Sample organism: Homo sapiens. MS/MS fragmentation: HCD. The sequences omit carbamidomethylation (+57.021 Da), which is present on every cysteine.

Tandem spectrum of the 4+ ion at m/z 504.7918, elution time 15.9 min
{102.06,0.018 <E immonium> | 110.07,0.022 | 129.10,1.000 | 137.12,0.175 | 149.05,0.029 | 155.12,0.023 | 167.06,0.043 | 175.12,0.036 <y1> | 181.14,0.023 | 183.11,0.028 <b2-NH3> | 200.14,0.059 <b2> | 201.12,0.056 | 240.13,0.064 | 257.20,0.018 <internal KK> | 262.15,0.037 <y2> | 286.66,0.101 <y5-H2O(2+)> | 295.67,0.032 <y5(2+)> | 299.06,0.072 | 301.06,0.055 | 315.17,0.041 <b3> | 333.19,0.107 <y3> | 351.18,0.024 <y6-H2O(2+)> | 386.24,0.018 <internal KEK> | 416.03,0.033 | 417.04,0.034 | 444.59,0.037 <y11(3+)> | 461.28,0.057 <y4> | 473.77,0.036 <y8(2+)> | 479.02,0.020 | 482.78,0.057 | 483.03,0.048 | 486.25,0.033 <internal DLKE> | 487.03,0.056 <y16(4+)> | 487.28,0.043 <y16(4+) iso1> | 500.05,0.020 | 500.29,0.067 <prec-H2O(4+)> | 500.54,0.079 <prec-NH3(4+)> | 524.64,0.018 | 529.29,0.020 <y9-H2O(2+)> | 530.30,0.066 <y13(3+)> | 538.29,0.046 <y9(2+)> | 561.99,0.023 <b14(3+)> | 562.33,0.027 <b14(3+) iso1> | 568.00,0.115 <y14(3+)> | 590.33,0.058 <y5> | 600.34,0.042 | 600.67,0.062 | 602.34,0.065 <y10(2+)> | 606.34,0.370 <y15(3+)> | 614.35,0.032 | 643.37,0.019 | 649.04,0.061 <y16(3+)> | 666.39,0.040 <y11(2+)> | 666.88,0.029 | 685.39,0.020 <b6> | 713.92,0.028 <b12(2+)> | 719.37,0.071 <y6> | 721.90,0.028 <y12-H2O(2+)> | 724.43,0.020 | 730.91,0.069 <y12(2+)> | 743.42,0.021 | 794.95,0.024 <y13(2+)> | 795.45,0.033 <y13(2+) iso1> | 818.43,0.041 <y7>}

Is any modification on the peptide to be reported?
No, none to report.

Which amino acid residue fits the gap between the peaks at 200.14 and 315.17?
Gap 115.03: aspartate (D), residue mass 115.03.

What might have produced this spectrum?
1) AKDLKEKKEKVEEKASR - 0.99